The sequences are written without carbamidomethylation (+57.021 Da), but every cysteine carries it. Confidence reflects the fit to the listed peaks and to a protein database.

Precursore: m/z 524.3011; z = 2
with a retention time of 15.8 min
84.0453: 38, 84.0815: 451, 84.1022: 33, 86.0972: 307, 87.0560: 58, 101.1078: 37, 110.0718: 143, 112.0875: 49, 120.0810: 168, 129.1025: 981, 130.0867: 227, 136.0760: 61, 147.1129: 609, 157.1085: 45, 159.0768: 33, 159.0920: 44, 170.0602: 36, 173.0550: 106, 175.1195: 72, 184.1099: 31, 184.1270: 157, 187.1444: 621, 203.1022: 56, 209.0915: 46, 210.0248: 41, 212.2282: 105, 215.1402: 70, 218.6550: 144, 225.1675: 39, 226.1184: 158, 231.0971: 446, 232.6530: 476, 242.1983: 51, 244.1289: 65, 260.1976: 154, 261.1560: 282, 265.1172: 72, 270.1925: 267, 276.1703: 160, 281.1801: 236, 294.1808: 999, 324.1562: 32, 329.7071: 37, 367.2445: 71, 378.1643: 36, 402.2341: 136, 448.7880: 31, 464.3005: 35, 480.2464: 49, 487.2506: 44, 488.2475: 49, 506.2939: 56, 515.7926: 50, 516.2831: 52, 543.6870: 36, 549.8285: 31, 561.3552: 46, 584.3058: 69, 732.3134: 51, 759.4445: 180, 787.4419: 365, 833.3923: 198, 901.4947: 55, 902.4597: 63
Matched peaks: 84.0453 = immonium E-H2O | 84.0815 = immonium K-NH3 | 86.0972 = immonium L/I | 87.0560 = immonium N | 101.1078 = immonium K | 112.0875 = immonium R-NH3 | 129.1025 = y1-H2O+ | 130.0867 = y1-NH3+ | 147.1129 = y1+ | 232.6530 = b4++ | 242.1983 = a2+ | 244.1289 = y4++ | 261.1560 = y2+ | 270.1925 = b2+ | 281.1801 = b5++ | 324.1562 = int(PPE) | 329.7071 = b6++ | 367.2445 = b3+ | 464.3005 = b4+ | 487.2506 = y4+ | 515.7926 = precursor-NH3++ | 561.3552 = b5+ | 584.3058 = y5+ | 787.4419 = b7+ | 901.4947 = b8+
Candidate: RLPPPPENK
Probability: 99%
Chemical formula: C47H78N14O13
Theoretical neutral mass: 1046.5873 Da
Precursor error: +0.4 ppm
Explained intensity: 50%
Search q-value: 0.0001
Precursor neutral mass: 1046.588 Da

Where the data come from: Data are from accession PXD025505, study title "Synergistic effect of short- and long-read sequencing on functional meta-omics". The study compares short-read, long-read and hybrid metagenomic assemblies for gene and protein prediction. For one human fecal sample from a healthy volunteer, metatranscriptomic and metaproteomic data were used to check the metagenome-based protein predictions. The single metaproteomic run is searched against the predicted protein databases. The sample: organism: human gut metagenome; material: feces; clinical group: healthy; extract: protein fraction from sequential DNA/RNA/protein extraction, in-gel tryptic digest. The proteins were cleaved with trypsin. Instrument: Q Exactive HF.